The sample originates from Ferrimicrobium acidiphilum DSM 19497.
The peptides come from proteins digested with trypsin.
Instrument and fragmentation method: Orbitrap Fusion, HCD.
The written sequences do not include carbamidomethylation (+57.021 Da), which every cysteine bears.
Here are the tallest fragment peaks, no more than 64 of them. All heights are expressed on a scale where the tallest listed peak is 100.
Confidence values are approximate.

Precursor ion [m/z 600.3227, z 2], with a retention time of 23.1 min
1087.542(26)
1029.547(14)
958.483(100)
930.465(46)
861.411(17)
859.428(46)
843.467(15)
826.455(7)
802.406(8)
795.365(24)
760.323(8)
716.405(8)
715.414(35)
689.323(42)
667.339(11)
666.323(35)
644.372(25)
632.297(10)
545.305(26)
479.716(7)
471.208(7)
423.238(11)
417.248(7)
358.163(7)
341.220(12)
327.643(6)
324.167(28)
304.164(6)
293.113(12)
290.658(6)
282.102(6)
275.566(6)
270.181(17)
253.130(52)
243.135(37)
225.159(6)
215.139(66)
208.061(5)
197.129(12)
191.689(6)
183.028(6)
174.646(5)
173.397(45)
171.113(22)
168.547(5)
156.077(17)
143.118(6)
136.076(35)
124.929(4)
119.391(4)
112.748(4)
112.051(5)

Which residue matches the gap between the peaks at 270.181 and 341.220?
Taking the difference yields 71.039, in agreement with alanine (A), residue mass 71.037.

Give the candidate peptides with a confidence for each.
VAVAGLGEQEAR
P(correct): 99%

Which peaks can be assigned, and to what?
143.12 [a2] | 171.11 [b2] | 270.18 [b3] | 341.22 [b4] | 632.30 [y5] | 689.32 [y6] | 802.41 [y7] | 859.43 [y8] | 930.47 [y9]

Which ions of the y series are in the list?
y5, y6, y7, y8 and y9.